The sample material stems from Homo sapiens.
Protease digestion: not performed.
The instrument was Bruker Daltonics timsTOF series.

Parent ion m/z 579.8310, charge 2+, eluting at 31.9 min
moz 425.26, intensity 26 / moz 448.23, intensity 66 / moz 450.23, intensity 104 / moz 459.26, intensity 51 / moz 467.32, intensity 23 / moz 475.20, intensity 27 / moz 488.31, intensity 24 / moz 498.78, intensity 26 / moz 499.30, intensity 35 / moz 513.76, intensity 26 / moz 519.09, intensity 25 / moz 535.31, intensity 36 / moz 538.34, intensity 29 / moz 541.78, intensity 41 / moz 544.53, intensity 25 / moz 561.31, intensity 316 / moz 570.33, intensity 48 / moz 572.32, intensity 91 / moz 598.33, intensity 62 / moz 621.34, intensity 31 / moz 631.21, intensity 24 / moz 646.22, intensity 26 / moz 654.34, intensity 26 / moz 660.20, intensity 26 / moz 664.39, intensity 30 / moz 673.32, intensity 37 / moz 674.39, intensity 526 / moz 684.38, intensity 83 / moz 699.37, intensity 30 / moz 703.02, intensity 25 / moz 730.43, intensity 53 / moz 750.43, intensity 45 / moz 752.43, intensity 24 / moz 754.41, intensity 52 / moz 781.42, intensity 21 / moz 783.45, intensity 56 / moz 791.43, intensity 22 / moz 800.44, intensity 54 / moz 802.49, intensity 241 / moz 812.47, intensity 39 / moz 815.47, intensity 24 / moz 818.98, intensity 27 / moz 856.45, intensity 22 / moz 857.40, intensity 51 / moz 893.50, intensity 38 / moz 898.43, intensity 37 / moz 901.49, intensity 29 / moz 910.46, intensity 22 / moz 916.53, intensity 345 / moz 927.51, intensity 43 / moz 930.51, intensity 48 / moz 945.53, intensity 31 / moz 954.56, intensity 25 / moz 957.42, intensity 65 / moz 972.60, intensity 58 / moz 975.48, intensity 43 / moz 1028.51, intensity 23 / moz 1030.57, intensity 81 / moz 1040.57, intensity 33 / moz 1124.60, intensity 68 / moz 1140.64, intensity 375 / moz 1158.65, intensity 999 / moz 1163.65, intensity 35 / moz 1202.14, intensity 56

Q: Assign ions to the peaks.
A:
mz,ion
425.26,b7-18^2+
448.23,y3
561.31,y4
674.39,y5
802.49,y6
916.53,y7
954.56,b8
1158.65,precursor

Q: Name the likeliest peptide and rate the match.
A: ELNKILRSW (prob. 90%)

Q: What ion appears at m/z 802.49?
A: The peak at m/z 802.49 is y6: the last 6 residues (KILRSW), charge 1+.